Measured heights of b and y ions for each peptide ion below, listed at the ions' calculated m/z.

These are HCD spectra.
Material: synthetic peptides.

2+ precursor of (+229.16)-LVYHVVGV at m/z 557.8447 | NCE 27
118.086	1	y1
175.108	3	y2
274.176	9	y3
371.726	100	b4++
373.245	3	y4
421.260	94	b5++
442.323	2	b2
470.795	51	b6++
499.305	20	b7++
510.303	2	y5
605.386	12	b3
742.445	15	b4
841.513	9	b5

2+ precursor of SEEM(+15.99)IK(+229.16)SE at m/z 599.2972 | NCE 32
217.082	39	b2
235.092	18	y2
346.124	29	b3
482.255	18	b6++
493.160	29	b4
592.350	100	y3
705.434	51	y4
852.470	19	y5
963.502	14	b6
981.512	17	y6

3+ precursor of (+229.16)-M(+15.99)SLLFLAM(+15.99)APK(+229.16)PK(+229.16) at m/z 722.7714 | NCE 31
376.276	38	y1
377.206	11	b1
464.323	100	y4++
473.328	48	y2
499.842	29	y5++
573.359	13	y6++
608.878	14	y7++
665.420	15	y8++
690.406	41	b4
738.954	17	y9++
795.496	6	y10++
837.474	35	b5
847.493	11	b11++
852.038	15	y11++
895.554	16	y12++
927.639	70	y4
950.558	16	b6
998.676	14	y5
1021.595	17	b7
1145.712	9	y6
1216.749	7	y7
1239.668	9	b9

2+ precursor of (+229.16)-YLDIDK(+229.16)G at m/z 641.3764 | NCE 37
393.234	57	b1
433.297	100	y2
506.318	22	b2
548.324	25	y3
603.860	10	b6++
621.345	89	b3
661.408	54	y4
734.429	16	b4
776.435	28	y5
849.456	55	b5
889.519	29	y6

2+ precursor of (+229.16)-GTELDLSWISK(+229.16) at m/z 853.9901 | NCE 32
287.192	10	b1
376.276	29	y1
388.239	10	b2
463.308	63	y2
517.282	36	b3
576.392	30	y3
630.366	18	b4
745.393	100	b5
762.471	25	y4
849.503	32	y5
858.477	26	b6
945.509	34	b7
962.587	56	y6
1077.614	18	y7
1131.588	17	b8
1190.698	14	y8
1244.672	23	b9
1319.741	5	y9
1331.704	9	b10
1420.788	4	y10

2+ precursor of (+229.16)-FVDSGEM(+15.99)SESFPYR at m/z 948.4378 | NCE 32
175.119	28	y1
338.182	2	y2
377.239	61	b1
435.235	25	y3
476.307	31	b2
582.303	12	y4
591.334	100	b3
669.336	39	y5
678.366	13	b4
735.387	9	b5
798.378	13	y6
864.430	28	b6
885.410	14	y7
1011.465	4	b7
1032.446	3	y8
1098.497	2	b8
1218.510	2	y10
1227.540	5	b9
1305.542	12	y11
1314.572	3	b10
1420.568	5	y12
1461.641	4	b11
1519.637	4	y13
1721.757	1	b13

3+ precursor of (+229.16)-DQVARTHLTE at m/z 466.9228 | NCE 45
148.060	83	y1
249.108	54	y2
345.197	68	b1
400.235	79	b5++
450.759	34	b6++
473.256	63	b2
519.288	100	b7++
572.324	31	b3
575.830	3	b8++
643.361	18	b4
799.462	2	b5
827.437	2	y7
900.510	8	b6